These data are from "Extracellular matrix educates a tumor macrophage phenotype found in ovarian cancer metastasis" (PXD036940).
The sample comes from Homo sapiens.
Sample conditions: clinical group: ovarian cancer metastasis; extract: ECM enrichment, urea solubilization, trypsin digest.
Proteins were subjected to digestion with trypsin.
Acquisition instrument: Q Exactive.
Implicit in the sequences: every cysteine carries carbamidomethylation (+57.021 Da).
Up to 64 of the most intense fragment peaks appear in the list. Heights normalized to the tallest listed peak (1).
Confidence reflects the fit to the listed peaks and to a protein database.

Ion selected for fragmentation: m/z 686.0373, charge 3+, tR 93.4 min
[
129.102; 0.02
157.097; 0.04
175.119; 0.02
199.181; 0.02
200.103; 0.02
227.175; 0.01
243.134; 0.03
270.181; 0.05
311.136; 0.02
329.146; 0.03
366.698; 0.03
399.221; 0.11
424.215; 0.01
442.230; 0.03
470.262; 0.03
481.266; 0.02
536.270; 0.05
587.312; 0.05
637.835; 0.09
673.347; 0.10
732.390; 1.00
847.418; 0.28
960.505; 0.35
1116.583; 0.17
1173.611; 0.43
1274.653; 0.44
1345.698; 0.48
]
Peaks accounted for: 175.119 y1 | 536.270 y4 | 732.390 y6 | 366.698 y6(2+) | 847.418 y7 | 424.215 y7(2+) | 960.505 y8 | 1116.583 y10 | 1173.611 y11 | 587.312 y11(2+) | 1274.653 y12 | 637.835 y12(2+) | 1345.698 y13 | 673.347 y13(2+) | 157.097 b1 | 270.181 b2 | 399.221 b3 | 470.262 b4 | 129.102 a1 | 200.103 internal-AQ | 243.134 internal-LE | 311.136 internal-EAQ-H2O | 329.146 internal-EAQ | 442.230 internal-LEAQ
Call: [Carbamyl]-LLEAQIATGGVIDPVHSHR (very likely)
Share of listed intensity explained: 99% | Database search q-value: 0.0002 | Precursor neutral mass: 2055.090 Da